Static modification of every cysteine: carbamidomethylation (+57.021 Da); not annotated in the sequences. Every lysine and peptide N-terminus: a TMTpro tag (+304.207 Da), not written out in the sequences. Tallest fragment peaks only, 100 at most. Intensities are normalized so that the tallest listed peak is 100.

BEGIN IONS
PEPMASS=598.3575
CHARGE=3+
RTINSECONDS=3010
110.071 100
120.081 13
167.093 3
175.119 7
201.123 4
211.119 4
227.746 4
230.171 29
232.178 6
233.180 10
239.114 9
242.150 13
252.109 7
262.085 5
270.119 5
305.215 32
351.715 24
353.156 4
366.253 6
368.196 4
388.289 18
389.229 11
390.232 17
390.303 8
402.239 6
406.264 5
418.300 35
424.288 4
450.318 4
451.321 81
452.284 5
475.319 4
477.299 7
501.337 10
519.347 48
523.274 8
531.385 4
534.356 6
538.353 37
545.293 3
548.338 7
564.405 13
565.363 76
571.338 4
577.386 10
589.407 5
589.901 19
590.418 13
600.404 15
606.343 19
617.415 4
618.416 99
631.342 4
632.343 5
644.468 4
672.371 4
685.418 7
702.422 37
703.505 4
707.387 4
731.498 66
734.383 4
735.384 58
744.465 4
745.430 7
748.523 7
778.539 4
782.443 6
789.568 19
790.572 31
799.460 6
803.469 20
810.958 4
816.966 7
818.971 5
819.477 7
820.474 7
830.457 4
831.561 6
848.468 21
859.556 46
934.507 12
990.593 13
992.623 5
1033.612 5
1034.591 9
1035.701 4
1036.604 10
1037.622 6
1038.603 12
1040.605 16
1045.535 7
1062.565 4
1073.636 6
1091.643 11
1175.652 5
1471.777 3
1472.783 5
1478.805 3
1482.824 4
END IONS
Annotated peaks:
* 110.071 = imm. H
* 201.123 = int TV
* 211.119 = int TH-28
* 239.114 = int TH
* 242.150 = int LQ
* 252.109 = int HN
* 305.215 = whole tag
* 351.715 = y3^2
* 353.156 = int THN
* 390.303 = a1
* 402.239 = y4^2
* 418.300 = b1
* 451.321 = y1
* 501.337 = b2-18
* 519.347 = b2
* 523.274 = y6-17^2
* 548.338 = y2-17
* 565.363 = y2
* 590.418 = a3
* 600.404 = b3-18
* 606.343 = b8-17^2
* 618.416 = b3
* 702.422 = y3
* 703.505 = a4
* 731.498 = b4
* 803.469 = y4
* 831.561 = a5
* 859.556 = b5
* 934.507 = y5
* 990.593 = b6
* 1045.535 = y6-17
* 1062.565 = y6
* 1073.636 = b7-18
* 1091.643 = b7
* 1175.652 = y7
Sequence: LTVLQMTHNK
Estimated confidence: 99%
Modified residues: only the fixed ones
Elemental formula: C67[13C]14H139N17[15N]4O21S
Calculated mass: 1792.0526 Da
Explained intensity: 59%
Backbone bonds with an ion: 9 of 9
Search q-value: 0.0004
Order not fixed by the main ion series: none

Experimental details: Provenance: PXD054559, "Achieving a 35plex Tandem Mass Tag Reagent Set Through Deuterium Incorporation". Source species: Homo sapiens. Sample conditions: material: cells. The protease here was trypsin. The method of fragmentation was HCD.